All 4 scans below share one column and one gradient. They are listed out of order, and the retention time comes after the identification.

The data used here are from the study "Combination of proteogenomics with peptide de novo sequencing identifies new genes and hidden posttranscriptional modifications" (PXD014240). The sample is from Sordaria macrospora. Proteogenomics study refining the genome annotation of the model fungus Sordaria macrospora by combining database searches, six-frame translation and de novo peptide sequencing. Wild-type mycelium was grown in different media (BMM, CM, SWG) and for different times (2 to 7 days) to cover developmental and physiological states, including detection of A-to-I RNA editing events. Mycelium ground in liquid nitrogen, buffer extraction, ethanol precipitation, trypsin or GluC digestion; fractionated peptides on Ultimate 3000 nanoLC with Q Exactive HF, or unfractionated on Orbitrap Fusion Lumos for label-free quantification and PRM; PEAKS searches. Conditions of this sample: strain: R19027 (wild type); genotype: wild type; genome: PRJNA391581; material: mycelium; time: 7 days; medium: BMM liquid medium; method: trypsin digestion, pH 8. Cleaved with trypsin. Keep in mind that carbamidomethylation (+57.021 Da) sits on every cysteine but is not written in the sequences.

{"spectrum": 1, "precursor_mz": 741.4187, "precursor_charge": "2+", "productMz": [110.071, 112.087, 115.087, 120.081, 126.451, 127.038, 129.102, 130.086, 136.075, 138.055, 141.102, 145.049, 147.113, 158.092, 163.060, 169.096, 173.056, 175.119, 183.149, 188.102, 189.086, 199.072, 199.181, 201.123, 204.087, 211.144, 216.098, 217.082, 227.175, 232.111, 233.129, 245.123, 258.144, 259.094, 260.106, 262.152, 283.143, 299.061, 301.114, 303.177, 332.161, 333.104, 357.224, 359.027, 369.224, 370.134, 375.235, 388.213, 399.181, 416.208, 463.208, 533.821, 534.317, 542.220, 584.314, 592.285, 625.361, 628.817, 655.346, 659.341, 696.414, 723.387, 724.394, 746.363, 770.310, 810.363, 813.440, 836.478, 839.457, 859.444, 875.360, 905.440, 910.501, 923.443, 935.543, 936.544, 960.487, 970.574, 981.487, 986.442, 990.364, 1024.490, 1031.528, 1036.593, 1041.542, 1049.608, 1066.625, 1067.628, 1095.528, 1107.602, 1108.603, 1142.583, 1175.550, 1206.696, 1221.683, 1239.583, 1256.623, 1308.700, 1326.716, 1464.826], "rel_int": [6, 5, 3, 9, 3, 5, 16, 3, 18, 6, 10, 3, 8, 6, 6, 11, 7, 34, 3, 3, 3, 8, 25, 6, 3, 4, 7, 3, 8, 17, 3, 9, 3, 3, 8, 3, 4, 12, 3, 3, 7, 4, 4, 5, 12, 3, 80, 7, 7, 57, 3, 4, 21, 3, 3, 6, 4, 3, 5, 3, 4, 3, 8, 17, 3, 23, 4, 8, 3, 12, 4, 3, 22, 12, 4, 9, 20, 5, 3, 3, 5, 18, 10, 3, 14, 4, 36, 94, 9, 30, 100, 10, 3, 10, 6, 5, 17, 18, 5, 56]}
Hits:
* CVRPPIIVGDISR (99%)
Labelled peaks: 175.119: y1; 262.152: y2; 375.235: y3; 1066.625: y10; 533.821: y10^2; 260.106: b2; 416.208: b3; 723.387: b6; 836.478: b7; 935.543: b8; 1107.602: b10; 158.092: y1-NH3; 245.123: y2-NH3; 357.224: y3-H2O; 1049.608: y10-NH3; 399.181: b3-NH3; 232.111: a2; 388.213: a3; 112.087: imm R-NH3
Eluted at 45.8 min

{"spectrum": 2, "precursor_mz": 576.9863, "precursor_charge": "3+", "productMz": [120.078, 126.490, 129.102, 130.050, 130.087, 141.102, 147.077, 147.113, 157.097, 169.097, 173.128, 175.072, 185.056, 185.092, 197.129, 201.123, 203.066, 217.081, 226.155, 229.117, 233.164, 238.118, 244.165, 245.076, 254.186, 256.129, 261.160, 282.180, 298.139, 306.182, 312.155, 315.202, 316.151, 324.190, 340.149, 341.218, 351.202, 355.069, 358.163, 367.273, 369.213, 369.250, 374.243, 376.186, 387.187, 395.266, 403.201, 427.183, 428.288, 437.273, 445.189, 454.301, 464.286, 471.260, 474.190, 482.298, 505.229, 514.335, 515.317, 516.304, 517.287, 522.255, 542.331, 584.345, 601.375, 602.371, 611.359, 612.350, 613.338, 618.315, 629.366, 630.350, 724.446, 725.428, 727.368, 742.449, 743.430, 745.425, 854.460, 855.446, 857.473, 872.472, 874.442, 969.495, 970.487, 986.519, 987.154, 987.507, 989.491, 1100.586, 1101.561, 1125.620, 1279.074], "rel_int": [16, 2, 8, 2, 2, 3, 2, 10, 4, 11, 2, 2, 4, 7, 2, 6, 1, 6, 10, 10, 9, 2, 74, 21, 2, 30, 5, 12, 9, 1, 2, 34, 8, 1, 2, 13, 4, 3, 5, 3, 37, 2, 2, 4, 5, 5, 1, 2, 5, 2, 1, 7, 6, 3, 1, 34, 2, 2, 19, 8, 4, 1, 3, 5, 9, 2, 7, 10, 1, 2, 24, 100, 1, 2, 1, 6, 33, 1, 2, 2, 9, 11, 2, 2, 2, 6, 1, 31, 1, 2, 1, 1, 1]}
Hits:
* SPAIIFIDEIDSIAPK (99%)
Labelled peaks: 147.113: y1; 244.165: y2; 315.202: y3; 428.288: y4; 515.317: y5; 630.350: y6; 743.430: y7; 872.472: y8; 987.507: y9; 1100.586: y10; 185.092: b2; 256.129: b3; 369.213: b4; 482.298: b5; 629.366: b6; 742.449: b7; 857.473: b8; 986.519: b9; 129.102: y1-H2O; 130.087: y1-NH3; 226.155: y2-H2O; 725.428: y7-H2O; 854.460: y8-H2O; 855.446: y8-NH3; 969.495: y9-H2O; 238.118: b3-H2O; 351.202: b4-H2O; 464.286: b5-H2O; 611.359: b6-H2O; 724.446: b7-H2O; 157.097: a2; 341.218: a4; 454.301: a5; 601.375: a6; 141.102: int PA-CO; 169.097: int PA; 173.128: int SI-CO; 175.072: int DS-CO; 185.056: int DS-H2O; 201.123: int SI; 203.066: int DS; 217.081: int DE-CO; 229.117: int ID; 233.164: int IF-CO; 245.076: int DE; 261.160: int IF; 282.180: int PAI; 298.139: int IDS-H2O; 316.151: int IDS; 340.149: int IDE-H2O; 358.163: int IDE; 374.243: int IIF; 376.186: int FID; 387.187: int DSIA; 395.266: int PAII; 505.229: int FIDE; 542.331: int PAIIF; 120.078: imm F
Eluted at 95.8 min

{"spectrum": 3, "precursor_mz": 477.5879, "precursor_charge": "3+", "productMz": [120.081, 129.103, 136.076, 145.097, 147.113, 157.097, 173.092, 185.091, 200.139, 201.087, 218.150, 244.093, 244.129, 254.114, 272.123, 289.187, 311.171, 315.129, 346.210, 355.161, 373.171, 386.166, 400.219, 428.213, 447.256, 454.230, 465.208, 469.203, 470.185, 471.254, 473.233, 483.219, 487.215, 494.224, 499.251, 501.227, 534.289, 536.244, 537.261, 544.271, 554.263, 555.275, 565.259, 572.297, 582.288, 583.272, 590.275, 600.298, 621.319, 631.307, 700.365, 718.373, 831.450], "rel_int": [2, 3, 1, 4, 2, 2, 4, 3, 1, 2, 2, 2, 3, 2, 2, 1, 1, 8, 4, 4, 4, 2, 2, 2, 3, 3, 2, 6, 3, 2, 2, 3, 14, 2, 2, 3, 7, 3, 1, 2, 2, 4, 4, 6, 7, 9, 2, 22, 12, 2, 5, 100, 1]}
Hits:
* TAAQ(+0.98)NIIPSSTGAAK (90%)
* TAAQN(+0.98)IIPSSTGAAK (10%)
The site of the modification is ambiguous.
Labelled peaks, taking the likeliest candidate: 147.113: y1; 218.150: y2; 289.187: y3; 145.097: y3^2; 346.210: y4; 447.256: y5; 534.289: y6; 621.319: y7; 718.373: y8; 831.450: y9; 173.092: b2; 244.129: b3; 373.171: b4; 487.215: b5; 600.298: b6; 129.103: y1-H2O; 200.139: y2-H2O; 700.365: y8-H2O; 355.161: b4-H2O; 469.203: b5-H2O; 470.185: b5-NH3; 582.288: b6-H2O; 583.272: b6-NH3; 157.097: int PS-CO; 185.091: int PS; 201.087: int AQ(+0.98); 244.093: int Q(+0.98)N; 272.123: int AAQ(+0.98); 315.129: int AQ(+0.98)N; 386.166: int AAQ(+0.98)N; 428.213: int AQ(+0.98)NI; 501.227: int PSSTGA
Eluted at 31.5 min

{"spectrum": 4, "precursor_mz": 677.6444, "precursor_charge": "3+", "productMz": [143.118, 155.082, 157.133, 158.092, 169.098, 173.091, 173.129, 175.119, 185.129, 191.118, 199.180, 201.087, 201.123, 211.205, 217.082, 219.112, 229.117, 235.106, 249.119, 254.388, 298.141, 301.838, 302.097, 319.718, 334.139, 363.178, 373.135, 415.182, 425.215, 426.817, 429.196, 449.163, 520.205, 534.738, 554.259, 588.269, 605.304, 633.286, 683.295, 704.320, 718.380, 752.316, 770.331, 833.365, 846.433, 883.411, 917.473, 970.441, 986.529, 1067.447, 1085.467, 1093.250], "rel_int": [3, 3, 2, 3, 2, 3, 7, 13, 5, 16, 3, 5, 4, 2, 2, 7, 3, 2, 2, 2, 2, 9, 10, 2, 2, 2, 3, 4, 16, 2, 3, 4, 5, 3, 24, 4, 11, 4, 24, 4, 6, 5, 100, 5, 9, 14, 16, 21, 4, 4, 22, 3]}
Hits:
* AFDDAIAELDSLSEESYR (99%)
Labelled peaks: 175.119: y1; 425.215: y3; 554.259: y4; 683.295: y5; 770.331: y6; 883.411: y7; 970.441: y8; 1085.467: y9; 219.112: b2; 334.139: b3; 449.163: b4; 520.205: b5; 633.286: b6; 704.320: b7; 833.365: b8; 158.092: y1-NH3; 752.316: y6-H2O; 1067.447: y9-H2O; 534.738: y9-NH3^2; 191.118: a2; 157.133: int AI-CO; 173.091: int AE-CO; 173.129: int SL-CO; 185.129: int AI; 201.087: int AE; 201.123: int SL; 217.082: int SE; 229.117: int LD; 302.097: int DDA; 415.182: int DDAI; 429.196: int AELD
Eluted at 84.9 min